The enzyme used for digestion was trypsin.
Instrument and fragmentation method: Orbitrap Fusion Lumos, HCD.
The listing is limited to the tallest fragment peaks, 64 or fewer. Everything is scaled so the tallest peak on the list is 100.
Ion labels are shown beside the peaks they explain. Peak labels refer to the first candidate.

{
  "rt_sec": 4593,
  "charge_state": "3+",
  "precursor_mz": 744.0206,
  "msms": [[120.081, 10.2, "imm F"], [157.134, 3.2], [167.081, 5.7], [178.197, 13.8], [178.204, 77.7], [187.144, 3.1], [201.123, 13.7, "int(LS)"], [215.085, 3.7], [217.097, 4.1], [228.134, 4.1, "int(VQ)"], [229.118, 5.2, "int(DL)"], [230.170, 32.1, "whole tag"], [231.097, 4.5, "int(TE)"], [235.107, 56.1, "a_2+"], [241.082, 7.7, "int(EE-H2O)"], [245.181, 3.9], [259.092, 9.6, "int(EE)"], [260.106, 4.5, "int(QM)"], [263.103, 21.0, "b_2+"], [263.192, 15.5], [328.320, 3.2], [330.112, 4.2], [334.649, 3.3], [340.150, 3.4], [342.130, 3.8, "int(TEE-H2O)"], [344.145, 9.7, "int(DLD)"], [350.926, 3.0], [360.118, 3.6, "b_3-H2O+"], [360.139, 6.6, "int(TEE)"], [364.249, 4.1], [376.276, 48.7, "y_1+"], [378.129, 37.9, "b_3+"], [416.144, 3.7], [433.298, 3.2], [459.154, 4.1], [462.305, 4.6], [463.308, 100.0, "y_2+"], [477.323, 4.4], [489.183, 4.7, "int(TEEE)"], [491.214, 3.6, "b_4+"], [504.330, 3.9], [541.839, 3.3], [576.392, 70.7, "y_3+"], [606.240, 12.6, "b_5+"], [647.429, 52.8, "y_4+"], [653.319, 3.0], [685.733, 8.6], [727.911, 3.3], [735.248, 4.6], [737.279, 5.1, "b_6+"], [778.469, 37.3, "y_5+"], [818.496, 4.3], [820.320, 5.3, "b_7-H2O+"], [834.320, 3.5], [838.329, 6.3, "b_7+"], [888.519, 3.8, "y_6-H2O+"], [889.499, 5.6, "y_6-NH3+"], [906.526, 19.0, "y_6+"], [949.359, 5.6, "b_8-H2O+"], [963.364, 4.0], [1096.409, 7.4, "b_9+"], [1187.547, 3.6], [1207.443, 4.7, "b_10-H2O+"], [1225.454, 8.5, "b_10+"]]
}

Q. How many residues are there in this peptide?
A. Residue count: 17.

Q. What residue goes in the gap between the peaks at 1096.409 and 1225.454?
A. Gap of 129.045 observed, consistent with residue mass 129.043 for glutamate (E).

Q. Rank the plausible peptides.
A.
#1 DFDLDMTEEEVQMALSK[+229.1629], 0.99

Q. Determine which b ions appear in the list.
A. b2, b3, b4, b5, b6, b7, b9 and b10.

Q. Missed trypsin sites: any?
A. The peptide contains none.

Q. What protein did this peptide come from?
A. BSD domain-containing protein 1 (Bsdc1, Q80Y55), residues 395 to 411.

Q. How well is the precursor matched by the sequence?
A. The m/z calculates to 744.0201, so the error is +0.7 ppm.